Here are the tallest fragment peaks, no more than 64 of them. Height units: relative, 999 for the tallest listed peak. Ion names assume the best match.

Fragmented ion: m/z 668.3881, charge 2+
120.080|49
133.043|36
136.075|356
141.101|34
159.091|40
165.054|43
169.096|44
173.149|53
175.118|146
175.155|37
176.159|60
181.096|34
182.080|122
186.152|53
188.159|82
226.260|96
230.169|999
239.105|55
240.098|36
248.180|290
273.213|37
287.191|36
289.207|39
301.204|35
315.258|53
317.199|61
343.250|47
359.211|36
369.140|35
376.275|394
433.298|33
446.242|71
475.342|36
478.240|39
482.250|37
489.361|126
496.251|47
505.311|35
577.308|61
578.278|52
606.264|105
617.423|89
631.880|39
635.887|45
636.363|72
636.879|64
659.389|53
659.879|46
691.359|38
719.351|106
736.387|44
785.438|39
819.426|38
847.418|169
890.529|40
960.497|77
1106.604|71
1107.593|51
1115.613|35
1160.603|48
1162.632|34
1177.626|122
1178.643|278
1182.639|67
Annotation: 376.275 y1; 489.361 y2; 617.423 y3; 890.529 y5; 317.199 b1; 446.242 b2; 606.264 b3; 719.351 b4; 847.418 b5; 960.497 b6; 289.207 a1; 578.278 a3; 691.359 a4; 659.389 precursor-H2O 2+; 659.879 precursor-NH3 2+; 133.043 Imm-C(cam); 230.169 tag ion
Best match: [TMT6plex]-SEC[Carbamidomethyl]LQLK[TMT6plex] [high]
Chemical formula: C52[13C]8H104N12[15N]2O17S
Monoisotopic mass: 1334.7634 Da
Error: -1.3 ppm
Explained intensity: 44%
Cleavages seen: 6 of 6
From protein: UV radiation resistance-associated gene protein (UVRAG, Q9P2Y5)
Species: Homo sapiens

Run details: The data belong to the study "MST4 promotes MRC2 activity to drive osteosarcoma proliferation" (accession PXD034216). Sample from Homo sapiens. Experimental condition: strain: SaOS-2; material: osteosarcoma cells; tmt mix: MST4 overexpression and empty vector control, three replicates each. Peptides were produced with trypsin as the protease. These are HCD spectra acquired on Orbitrap Fusion.